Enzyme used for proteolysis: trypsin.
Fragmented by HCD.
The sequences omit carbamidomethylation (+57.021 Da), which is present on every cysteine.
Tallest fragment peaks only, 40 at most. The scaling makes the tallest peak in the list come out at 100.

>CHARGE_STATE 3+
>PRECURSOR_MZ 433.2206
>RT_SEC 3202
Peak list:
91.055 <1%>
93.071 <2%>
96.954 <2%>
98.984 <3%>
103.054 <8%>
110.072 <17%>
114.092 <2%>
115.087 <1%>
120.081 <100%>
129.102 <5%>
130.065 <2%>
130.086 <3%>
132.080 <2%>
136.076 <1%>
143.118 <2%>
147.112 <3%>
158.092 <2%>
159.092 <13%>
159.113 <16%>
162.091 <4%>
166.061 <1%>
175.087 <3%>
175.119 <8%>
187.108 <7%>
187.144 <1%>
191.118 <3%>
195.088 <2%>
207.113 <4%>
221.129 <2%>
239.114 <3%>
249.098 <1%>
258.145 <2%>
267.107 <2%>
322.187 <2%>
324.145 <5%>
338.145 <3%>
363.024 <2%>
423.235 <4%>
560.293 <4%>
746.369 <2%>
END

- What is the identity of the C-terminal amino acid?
  R, arginine.

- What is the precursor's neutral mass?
  1296.640 Da, obtained as 3 × (m/z − 1.00728).

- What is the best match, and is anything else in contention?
  FSVAFWHTFR
Estimated confidence: confident, 99%

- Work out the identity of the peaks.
  175.119: y1 +R; 322.187: y2 +F; 423.235: y3 +T; 560.293: y4 +H; 746.369: y5 +W; 158.092: y1-NH3; 207.113: a2; 159.113: internal-SV-CO; 187.108: internal-SV; 239.114: internal-HT; 258.145: internal-SVA; 324.145: internal-WH; 110.072: imm H; 120.081: imm F; 159.092: imm W

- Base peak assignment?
  The signal at m/z 120.081 is annotated imm F: the immonium ion of phenylalanine.